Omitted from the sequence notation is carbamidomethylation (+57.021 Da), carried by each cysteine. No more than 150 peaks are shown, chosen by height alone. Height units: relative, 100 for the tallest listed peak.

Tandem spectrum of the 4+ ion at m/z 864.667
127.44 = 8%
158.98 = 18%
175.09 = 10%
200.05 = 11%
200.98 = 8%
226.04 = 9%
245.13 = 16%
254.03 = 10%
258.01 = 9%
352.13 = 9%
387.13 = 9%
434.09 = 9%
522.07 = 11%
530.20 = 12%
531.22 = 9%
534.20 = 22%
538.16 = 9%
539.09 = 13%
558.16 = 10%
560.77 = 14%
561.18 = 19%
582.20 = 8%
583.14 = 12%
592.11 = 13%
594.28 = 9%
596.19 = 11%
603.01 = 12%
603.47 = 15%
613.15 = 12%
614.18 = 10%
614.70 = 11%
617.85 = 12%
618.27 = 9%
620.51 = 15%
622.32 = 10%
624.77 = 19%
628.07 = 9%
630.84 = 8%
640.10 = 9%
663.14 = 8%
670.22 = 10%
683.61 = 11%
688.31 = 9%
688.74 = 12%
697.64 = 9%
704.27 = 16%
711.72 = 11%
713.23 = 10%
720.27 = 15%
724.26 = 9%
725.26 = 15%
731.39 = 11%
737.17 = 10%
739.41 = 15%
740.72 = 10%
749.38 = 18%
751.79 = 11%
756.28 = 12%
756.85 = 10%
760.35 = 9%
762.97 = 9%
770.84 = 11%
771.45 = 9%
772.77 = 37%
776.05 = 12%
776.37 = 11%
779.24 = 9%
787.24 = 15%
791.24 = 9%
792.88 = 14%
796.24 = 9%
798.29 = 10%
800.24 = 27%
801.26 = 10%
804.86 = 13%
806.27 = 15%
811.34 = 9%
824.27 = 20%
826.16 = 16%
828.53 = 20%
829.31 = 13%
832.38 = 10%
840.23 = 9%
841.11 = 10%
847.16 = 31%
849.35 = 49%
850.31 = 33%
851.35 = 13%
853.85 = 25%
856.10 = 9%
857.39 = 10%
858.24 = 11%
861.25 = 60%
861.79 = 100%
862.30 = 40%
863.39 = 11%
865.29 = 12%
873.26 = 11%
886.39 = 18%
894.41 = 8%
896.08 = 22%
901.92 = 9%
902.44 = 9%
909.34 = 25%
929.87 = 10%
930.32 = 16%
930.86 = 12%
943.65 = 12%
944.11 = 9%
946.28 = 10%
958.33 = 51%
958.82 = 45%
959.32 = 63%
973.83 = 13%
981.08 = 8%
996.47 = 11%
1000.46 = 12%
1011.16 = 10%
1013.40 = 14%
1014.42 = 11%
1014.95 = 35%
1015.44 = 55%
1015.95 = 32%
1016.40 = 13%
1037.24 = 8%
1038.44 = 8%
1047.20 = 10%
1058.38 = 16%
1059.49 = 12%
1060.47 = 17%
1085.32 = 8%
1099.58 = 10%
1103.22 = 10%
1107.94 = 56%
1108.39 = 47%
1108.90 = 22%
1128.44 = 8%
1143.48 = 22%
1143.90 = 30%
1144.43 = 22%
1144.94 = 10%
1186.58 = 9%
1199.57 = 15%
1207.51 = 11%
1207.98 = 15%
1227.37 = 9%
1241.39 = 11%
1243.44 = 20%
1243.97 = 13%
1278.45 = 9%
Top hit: VGPM(+15.99)NNGDGLAQAWLGHPIFEDRDGEELFVR
Confidence: very high, 99%
Theoretical neutral mass: 3454.6364 Da; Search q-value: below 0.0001; Protein match: Photosystem II CP47 reaction center protein (psbB, Q10VU0); Taxon: Trichodesmium erythraeum; Observed mass: 3454.639 Da; Order taken from the database: V1-P3, M4-G9, L10-A13, G16-H17, P18-D24, G25-E27, L28-V30
Annotation:
y_14(2+) 861.79
y_18(2+) 1107.94
y_17(2+) 1015.44
y_16(2+) 958.33
y_7 849.35
y_7 M+1 850.31
y_4 534.20
Imm-W 158.98
b_15(2+) 770.84
b_9 858.24
b_3 254.03
y_1 175.09

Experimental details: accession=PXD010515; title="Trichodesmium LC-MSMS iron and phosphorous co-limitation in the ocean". The sample comes from Trichodesmium erythraeum IMS101. Sample details: strain: IMS101. Digestion of the proteins employed trypsin. These spectra were measured on Orbitrap Fusion. The fragment scans are low resolution (about ±0.5 m/z).